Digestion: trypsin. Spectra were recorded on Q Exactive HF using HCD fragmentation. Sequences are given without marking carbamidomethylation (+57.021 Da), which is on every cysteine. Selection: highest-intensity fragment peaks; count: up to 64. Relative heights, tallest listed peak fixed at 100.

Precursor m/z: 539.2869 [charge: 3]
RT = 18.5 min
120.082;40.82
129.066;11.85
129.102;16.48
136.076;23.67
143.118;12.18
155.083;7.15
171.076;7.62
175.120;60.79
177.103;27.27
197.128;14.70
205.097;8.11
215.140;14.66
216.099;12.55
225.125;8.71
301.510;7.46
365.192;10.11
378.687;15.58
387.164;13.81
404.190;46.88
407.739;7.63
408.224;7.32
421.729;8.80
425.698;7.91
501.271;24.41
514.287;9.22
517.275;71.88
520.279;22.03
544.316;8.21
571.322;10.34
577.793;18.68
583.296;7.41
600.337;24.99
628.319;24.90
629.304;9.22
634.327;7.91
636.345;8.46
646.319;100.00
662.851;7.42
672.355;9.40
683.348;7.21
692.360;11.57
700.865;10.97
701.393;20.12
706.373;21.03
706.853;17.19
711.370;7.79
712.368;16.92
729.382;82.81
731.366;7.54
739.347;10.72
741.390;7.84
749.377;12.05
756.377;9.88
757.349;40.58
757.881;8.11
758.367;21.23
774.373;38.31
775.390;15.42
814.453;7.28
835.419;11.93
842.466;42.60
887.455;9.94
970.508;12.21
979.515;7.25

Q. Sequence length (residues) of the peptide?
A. It has 13 residues.

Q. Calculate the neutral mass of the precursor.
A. 1614.839 Da, i.e. (m/z − 1.00728) × 3.

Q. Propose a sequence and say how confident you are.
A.
#1 TNEK(me2)VELQELNDR: fairly high

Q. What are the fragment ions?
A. 175.120 -> y1, 216.099 -> b2, 365.192 -> b6²⁺, 378.687 -> y6-H2O²⁺, 387.164 -> y3-NH3, 404.190 -> y3, 421.729 -> b7²⁺, 501.271 -> b4, 514.287 -> int. EK(me2)VE, 517.275 -> y4, 600.337 -> b5, 636.345 -> y10²⁺, 646.319 -> y5, 692.360 -> y11-NH3²⁺, 700.865 -> y11²⁺, 711.370 -> b6-H2O, 712.368 -> b12-H2O²⁺, 729.382 -> b6, 749.377 -> y12-NH3²⁺, 756.377 -> y6-H2O, 757.349 -> y6-NH3, 757.881 -> y12²⁺, 774.373 -> y6, 842.466 -> b7, 887.455 -> y7, 970.508 -> b8

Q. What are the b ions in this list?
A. b2, b4, b5, b6, b7 and b8.

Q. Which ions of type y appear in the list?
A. y1, y3, y4, y5, y6, y7, y10, y11 and y12.

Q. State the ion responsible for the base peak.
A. Ion: y5. m/z: 646.319. Corresponds to the last 5 residues (ELNDR), charge 1+.

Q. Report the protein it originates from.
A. Vimentin (VIM, P08670), residues 101 to 113; the same sequence is also encoded elsewhere (other genes: 1).